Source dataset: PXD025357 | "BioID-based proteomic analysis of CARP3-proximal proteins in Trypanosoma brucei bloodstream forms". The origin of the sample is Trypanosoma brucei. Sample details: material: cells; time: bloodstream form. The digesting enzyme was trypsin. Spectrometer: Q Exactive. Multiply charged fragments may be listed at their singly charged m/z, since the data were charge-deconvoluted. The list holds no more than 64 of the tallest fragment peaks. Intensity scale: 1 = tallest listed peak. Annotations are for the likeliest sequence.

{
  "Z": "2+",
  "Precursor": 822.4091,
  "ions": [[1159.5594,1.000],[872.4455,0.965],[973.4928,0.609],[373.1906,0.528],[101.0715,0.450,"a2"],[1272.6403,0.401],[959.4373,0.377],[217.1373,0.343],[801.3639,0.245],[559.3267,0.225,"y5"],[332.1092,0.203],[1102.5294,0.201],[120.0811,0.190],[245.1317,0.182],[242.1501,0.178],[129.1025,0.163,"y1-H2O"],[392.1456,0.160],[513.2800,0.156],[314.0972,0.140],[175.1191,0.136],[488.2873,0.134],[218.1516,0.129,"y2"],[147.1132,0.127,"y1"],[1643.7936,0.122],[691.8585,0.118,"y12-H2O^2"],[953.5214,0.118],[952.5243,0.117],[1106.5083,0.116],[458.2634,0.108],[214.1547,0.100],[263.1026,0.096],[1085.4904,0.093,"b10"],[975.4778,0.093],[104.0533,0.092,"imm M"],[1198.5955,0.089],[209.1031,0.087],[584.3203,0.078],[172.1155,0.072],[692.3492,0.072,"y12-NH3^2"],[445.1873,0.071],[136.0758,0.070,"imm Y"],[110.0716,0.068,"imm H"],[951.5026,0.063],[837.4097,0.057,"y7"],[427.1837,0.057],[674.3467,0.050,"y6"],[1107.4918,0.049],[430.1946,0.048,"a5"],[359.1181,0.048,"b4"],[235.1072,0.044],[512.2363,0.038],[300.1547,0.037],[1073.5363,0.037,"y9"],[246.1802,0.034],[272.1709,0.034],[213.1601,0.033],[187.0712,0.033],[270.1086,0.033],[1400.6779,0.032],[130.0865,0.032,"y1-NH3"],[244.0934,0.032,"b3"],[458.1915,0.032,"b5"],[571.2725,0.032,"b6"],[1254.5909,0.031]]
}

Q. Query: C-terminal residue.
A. Residue: lysine (K).

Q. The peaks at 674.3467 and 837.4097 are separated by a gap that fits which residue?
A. gap=163.0630; residue=tyrosine (Y); residue mass=163.0633

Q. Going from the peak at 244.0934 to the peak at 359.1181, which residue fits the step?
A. Spacing 115.0247 -> aspartate (D), residue mass 115.0269.

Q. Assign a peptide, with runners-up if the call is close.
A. {"AGDDVLVHYDPMIAK": "confident"}

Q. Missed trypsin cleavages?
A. Zero missed sites.

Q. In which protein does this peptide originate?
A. 3-methylcrotonyl-CoA carboxylase, putative (Tb08.10K10.840, Q57YQ4), residues 395 to 409.

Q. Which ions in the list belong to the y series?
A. y1, y2, y5, y6, y7 and y9.